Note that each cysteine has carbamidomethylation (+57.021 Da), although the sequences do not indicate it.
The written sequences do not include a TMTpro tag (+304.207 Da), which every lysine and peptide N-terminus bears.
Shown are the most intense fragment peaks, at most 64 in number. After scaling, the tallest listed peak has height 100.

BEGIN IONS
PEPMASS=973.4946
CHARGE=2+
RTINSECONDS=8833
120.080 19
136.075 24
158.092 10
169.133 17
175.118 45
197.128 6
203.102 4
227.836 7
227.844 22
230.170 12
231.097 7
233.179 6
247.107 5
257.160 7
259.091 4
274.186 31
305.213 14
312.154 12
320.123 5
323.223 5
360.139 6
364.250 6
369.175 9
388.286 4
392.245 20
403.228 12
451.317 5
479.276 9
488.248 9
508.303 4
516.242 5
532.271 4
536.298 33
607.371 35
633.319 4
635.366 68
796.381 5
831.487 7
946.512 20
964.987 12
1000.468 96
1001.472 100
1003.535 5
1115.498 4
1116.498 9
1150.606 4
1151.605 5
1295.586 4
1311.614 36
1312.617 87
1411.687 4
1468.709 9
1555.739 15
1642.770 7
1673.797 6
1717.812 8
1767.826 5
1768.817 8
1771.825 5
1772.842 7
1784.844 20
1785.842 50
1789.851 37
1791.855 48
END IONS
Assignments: 175.118 -> y1 +R, 274.186 -> y2 +V, 403.228 -> y3 +E, 532.271 -> y4 +E, 633.319 -> y5 +T, 796.381 -> y6 +Y, 1000.468 -> y8 +GF, 1115.498 -> y9 +D, 1311.614 -> y11 +PV, 392.245 -> b1 +S, 479.276 -> b2 +S, 536.298 -> b3 +G, 635.366 -> b4 +V, 831.487 -> b6 +PV, 946.512 -> b7 +D, 1003.535 -> b8 +G, 1150.606 -> b9 +F, 158.092 -> y1-NH3, 257.160 -> y2-NH3, 364.250 -> a1, 508.303 -> a3, 607.371 -> a4, 964.987 -> p-NH3^2, 169.133 -> internal-VP-CO, 197.128 -> internal-VP, 203.102 -> internal-TE-CO, 231.097 -> internal-TE, 259.091 -> internal-EE, 312.154 -> internal-PVD, 320.123 -> internal-DGF, 360.139 -> internal-TEE, 369.175 -> internal-PVDG, 516.242 -> internal-PVDGF, 120.080 -> immonium F, 136.075 -> immonium Y, 305.213 -> tag ion, 1001.472 -> y8 iso1, 1151.605 -> b9 iso1
Possible identities:
#1 SSGVPVDGFYTEEVR (prob. 99%)
Mods: only the fixed ones | Intensity explained: 64% | Cleavages seen: 13 of 14 | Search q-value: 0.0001 | Protein match: Cancer-related nucleoside-triphosphatase (NTPCR, Q9BSD7) | Location: 28-42 | Observed mass: 1944.975 Da

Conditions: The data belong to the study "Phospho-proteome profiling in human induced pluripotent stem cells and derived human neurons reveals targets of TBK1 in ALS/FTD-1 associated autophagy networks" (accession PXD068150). The sample comes from Homo sapiens. Experimental condition: method: TMTpro 18-plex, Orbitrap HCD MS2. Protease used: trypsin. The peptide ions were fragmented by HCD.